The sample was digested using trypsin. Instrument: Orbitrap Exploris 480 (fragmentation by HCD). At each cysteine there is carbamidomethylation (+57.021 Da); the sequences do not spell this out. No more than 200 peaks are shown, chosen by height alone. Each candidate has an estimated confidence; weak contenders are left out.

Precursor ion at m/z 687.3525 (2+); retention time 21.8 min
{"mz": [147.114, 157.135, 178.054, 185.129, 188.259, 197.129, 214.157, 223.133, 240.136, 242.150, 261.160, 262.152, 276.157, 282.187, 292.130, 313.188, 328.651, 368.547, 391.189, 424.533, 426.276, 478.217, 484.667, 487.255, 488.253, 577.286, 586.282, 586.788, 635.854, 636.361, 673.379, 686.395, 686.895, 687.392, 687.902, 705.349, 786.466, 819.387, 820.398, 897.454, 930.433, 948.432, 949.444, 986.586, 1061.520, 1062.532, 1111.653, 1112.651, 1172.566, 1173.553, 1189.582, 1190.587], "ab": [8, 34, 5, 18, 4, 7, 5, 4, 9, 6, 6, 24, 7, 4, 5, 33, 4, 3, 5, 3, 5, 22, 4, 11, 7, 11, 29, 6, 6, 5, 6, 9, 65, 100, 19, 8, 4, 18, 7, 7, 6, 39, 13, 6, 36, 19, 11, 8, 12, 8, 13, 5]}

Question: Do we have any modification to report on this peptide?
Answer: No, there is none to report.

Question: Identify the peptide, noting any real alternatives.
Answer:
  ALQIENQVSDEK (confidence 99%)

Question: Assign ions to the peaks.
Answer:
ion	m/z
y1	147.114
y2	276.157
y3	391.189
y4	478.217
y5	577.286
y6	705.349
y7	819.387
y8	948.432
y9	1061.520
y10	1189.582
b2	185.129
b3	313.188
b4	426.276
y8-H2O	930.433
y10-NH3	1172.566
y10-H2O 2+	586.282
a2	157.135
internal LQ-CO	214.157
internal LQ	242.150
y10-H2O 2+ M+1	586.788
y9 M+1	1062.532
y10 M+1	1190.587

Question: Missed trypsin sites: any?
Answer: It has none.

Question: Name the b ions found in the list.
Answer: b2, b3 and b4.

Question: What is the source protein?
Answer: Isocitrate lyase (SAMN05444581_10941, A0A1I4A1R9, Methylocapsa palsarum), residues 221 to 232.

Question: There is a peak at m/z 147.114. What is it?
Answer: Ion: y1. m/z: 147.114. Corresponds to the last residue (K), charge 1+.